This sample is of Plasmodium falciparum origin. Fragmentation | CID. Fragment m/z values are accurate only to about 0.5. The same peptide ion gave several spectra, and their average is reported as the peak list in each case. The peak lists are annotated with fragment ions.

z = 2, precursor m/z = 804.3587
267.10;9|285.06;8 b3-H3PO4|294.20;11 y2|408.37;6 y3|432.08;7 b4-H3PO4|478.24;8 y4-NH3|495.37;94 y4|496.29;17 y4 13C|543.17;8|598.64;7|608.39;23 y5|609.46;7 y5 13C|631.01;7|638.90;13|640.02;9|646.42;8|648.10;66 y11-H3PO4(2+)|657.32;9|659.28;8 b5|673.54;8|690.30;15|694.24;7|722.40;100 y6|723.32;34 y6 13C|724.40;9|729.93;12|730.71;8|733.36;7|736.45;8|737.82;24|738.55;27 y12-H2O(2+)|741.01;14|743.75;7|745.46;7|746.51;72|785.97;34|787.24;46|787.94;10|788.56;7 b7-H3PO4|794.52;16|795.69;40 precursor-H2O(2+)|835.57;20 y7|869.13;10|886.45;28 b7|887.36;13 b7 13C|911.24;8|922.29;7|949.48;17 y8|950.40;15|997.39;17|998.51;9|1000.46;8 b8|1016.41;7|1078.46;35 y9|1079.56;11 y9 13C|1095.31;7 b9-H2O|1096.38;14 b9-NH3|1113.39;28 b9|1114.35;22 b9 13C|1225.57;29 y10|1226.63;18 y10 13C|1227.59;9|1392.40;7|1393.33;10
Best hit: NTS[Phospho]FENINISNFK
Estimated confidence: moderate
Alternative assignments: NT[Phospho]SFENINISNFK [very low]